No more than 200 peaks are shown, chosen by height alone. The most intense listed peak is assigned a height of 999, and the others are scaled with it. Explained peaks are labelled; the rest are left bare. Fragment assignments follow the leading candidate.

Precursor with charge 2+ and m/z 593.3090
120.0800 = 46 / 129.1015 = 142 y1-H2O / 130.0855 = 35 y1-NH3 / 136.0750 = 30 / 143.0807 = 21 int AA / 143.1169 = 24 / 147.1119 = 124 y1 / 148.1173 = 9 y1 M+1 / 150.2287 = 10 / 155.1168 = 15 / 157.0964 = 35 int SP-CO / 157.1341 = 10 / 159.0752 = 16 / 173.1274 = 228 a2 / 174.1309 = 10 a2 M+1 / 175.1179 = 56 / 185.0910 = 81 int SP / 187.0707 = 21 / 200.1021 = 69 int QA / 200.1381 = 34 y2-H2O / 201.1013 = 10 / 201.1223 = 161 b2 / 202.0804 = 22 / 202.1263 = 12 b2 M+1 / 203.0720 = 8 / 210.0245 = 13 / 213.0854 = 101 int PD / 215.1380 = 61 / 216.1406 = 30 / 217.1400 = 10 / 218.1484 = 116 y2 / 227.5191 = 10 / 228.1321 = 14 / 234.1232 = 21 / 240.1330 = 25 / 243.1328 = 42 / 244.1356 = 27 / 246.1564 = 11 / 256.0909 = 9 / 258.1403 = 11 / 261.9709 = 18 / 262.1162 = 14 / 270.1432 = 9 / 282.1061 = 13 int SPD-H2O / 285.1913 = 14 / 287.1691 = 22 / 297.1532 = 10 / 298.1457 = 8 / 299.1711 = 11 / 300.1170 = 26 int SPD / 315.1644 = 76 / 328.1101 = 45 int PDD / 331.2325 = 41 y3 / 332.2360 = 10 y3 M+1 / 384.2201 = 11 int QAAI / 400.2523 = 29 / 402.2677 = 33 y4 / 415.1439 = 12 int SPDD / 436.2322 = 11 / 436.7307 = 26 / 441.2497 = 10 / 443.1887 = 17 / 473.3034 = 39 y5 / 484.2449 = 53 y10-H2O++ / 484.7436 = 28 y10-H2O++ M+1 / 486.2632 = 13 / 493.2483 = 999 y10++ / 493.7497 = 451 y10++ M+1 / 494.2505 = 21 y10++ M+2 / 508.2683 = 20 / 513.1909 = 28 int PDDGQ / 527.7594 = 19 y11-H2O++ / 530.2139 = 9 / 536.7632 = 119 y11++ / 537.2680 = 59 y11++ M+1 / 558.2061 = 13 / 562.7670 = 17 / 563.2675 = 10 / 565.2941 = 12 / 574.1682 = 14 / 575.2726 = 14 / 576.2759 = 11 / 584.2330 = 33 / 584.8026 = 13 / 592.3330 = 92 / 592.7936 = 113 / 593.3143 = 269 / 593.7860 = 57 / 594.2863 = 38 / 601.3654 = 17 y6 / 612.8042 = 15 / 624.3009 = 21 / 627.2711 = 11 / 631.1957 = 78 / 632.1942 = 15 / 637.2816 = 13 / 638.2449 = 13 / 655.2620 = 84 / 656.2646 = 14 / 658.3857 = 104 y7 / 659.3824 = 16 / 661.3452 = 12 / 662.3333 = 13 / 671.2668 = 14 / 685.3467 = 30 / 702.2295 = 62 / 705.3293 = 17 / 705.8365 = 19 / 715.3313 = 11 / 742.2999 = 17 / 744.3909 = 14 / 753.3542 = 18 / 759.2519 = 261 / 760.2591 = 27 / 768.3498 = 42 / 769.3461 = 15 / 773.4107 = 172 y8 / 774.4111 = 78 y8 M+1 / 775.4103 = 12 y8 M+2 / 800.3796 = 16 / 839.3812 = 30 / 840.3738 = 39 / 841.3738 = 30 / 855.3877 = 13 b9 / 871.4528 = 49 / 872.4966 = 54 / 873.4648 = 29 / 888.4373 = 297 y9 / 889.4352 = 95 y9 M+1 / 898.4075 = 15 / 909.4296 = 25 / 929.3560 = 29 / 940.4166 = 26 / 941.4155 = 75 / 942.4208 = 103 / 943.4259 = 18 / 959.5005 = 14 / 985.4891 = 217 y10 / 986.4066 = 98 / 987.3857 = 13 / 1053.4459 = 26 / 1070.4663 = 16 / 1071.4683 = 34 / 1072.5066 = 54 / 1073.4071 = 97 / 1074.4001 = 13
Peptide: ISPDDGQAAIAK, 99%
Formula: C50H84N14O19
Precursor error: -0.2 ppm
Explained intensity: 56%
Source protein: Cytoplasmic FMR1-interacting protein homolog (gex-2, O44518)
Measured neutral mass: 1184.603 Da

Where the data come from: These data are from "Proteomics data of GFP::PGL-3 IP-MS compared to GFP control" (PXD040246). The sample was taken from Caenorhabditis elegans. The sample: material: embryos; treatment: heat stress (26 °C); extract: GFP-Trap immunoprecipitation. Enzyme used for proteolysis: trypsin. The instrument in this experiment was Orbitrap Exploris 480; ions were fragmented by HCD.